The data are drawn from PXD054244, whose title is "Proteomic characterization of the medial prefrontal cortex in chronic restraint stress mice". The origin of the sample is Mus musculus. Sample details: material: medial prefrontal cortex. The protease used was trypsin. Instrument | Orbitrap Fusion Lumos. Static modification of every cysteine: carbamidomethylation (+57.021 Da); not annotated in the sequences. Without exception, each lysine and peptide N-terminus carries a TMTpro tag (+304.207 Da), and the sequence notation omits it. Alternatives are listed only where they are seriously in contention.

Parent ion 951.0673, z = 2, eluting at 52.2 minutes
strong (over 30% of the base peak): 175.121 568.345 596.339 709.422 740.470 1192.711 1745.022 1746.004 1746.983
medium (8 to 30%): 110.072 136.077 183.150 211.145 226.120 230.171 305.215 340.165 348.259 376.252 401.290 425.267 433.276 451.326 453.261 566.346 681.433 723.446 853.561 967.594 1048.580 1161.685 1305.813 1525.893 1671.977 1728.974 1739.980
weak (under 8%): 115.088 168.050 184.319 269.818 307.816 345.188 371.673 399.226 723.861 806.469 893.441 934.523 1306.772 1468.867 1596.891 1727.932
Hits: {"AGYLPQNIPLEIIR": 0.99}
Formula: C82[13C]7H146N20[15N]2O23 | Monoisotopic mass: 1900.1107 Da | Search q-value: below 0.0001 | Taxon: Mus musculus | Neutral mass: 1900.120 Da | Order not shown by the fragments: P9-E11
Assigned peaks: {"y10+": 1192.711, "b4+": 709.422, "b3+": 596.339, "y6+": 740.470, "a3+": 568.345, "y1+": 175.121, "b1+": 376.252, "int PQN": 340.165, "b2+": 433.276, "y3+": 401.290, "y13+": 1525.893, "cleaved tag": 305.215, "immonium Y": 136.077, "int PQ": 226.120, "a4+": 681.433, "a1+": 348.259, "y7+": 853.561, "b7+": 1048.580, "y6-NH3+": 723.446, "y11+": 1305.813, "b8+": 1161.685, "int LP": 211.145, "int LP-CO": 183.150, "y8+": 967.594, "b6+": 934.523, "b12-NH3+": 1596.891, "y12+": 1468.867, "b5+": 806.469}